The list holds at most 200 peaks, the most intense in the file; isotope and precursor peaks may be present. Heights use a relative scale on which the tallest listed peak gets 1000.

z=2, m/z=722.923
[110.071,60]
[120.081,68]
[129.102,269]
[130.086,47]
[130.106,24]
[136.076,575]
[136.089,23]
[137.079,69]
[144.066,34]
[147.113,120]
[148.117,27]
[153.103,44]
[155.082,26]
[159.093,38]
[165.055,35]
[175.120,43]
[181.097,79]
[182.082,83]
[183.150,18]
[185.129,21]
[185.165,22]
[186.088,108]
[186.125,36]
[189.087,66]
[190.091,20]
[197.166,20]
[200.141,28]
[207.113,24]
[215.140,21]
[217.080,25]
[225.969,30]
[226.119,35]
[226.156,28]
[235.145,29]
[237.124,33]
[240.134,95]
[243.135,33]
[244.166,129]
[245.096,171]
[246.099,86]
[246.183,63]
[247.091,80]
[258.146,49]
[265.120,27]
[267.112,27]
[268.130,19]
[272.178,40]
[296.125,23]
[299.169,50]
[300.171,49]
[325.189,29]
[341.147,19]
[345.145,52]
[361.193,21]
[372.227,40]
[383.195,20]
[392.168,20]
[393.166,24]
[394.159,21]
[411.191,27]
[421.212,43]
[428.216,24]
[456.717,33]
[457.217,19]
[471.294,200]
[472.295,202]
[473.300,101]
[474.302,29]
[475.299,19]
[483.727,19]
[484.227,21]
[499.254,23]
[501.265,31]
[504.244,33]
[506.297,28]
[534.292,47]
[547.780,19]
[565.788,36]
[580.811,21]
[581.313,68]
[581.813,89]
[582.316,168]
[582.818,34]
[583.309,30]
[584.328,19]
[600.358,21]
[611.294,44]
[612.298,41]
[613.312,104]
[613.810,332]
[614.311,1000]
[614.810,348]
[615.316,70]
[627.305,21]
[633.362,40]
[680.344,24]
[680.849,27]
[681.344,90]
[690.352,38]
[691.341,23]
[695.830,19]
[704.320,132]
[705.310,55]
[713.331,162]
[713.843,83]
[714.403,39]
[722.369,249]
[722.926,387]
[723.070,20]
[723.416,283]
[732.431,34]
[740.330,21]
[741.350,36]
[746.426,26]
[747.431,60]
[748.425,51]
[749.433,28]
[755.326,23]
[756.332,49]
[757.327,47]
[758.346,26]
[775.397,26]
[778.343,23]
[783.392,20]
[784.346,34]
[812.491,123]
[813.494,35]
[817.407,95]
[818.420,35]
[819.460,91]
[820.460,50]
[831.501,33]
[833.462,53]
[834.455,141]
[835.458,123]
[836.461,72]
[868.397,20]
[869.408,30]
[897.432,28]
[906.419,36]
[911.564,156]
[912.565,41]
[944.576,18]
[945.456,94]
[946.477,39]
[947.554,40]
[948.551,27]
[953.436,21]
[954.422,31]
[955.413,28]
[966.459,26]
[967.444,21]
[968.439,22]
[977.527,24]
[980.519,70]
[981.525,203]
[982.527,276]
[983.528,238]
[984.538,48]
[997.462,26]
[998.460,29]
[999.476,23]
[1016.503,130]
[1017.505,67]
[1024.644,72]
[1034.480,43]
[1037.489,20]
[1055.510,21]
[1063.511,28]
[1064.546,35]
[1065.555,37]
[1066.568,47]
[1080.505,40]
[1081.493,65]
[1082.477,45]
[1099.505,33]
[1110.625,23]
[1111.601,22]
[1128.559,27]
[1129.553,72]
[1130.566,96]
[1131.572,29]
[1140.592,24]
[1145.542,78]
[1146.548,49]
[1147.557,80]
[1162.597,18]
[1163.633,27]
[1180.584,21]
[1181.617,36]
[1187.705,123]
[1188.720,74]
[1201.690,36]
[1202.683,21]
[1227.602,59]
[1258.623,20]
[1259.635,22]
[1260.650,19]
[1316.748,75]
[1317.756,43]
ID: KEYIVVVLEGAPK
Conf.: 99%
Modified residues: none
Formula: C68H113N15O19
Cleavages seen: 11 of 12
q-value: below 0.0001
Observed mass: 1443.831 Da
Order not fixed by the main ion series: G10-A11
Peak annotations: y1 +K = 147.113, y2 +P = 244.166, y4 +GA = 372.227, y5 +E = 501.265, y8 +VVL = 812.491, y9 +V = 911.564, y10 +I = 1024.644, y11 +Y = 1187.705, y12 +E = 1316.748, b2 +KE = 258.146, b3 +Y = 421.212, b4 +I = 534.292, b5 +V = 633.362, b6 +V = 732.431, b7 +V = 831.501, b8 +L = 944.576, b11 +EGA = 1201.690, y1-H2O = 129.102, y1-NH3 = 130.086, y2-H2O = 226.156, y6-NH3++ = 299.169, b2-H2O = 240.134, a4 = 506.297, p-NH3++ = 714.403, p++ = 722.926, int. GAP = 226.119, imm. Y = 136.076, y1-H2O isotope = 130.106, imm. Y isotope = 137.079, y1 isotope = 148.117, y8 isotope = 813.494, y9 isotope = 912.565, y12 isotope = 1317.756
Probably mixed in: ANLEAQIAEAEER, 2+, precursor 722.36. Ions: y1 = 175.120, b2 = 186.088, b4 = 428.216, b5 = 499.254, y4 = 504.244, y6 = 704.320, y7 = 817.407, y9 = 1016.503, y10 = 1145.542, y11 = 1258.623

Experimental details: Organism: Scophthalmus maximus. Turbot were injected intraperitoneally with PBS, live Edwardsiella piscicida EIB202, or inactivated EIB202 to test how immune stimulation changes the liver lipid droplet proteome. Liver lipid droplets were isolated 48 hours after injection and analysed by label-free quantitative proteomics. The sample: material: liver lipid droplets; time: 48 hours post-injection; treatment: PBS injection (control). Enzyme used for proteolysis: trypsin. Recorded with HCD fragmentation (instrument: Q Exactive HF).